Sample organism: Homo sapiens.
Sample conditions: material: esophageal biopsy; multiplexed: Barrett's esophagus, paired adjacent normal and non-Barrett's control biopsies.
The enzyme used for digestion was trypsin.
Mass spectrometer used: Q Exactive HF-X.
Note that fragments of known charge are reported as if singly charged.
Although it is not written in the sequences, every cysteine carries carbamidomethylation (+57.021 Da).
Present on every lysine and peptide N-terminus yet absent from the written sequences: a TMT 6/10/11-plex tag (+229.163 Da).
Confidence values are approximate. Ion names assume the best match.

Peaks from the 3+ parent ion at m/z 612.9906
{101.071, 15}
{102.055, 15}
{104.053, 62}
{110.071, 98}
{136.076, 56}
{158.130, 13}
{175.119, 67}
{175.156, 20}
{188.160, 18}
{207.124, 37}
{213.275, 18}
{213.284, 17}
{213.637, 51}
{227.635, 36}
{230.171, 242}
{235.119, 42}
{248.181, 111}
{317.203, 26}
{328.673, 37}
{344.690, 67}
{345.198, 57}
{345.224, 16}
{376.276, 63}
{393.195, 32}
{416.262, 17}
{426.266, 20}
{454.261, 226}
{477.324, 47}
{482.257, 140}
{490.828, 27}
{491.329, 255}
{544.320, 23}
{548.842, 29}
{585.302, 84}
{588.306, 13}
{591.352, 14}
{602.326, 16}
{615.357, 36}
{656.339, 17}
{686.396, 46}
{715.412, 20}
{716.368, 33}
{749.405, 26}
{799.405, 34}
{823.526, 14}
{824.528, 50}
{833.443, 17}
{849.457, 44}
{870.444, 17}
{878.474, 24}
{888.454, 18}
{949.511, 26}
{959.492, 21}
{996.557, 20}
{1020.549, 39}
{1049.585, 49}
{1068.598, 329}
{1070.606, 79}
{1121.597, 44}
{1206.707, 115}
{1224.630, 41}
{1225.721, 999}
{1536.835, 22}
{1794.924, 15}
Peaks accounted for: 175.12 y(1); 345.22 y(3); 602.33 y(5); 715.41 y(6); 878.47 y(7); 949.51 y(8); 1020.55 y(9); 1121.60 y(10); 345.20 b(1); 482.26 b(2); 716.37 b(4); 888.45 b(6); 959.49 b(7); 585.30 y(5)-NH3; 799.41 b(5)-H2O; 870.44 b(6)-H2O; 317.20 a(1); 454.26 a(2); 101.07 immonium Q; 102.06 immonium E; 110.07 immonium H; 136.08 immonium Y; 230.17 tag ion
Ranked matches:
  DHPHTAAYLQELGR	99%
PTMs: only the fixed ones | Calculated mass: 1835.9481 Da | Matched intensity: 31% | Cleavages seen: 10 of 13 | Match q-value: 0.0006 | Organism: Homo sapiens | Neutral mass: 1835.950 Da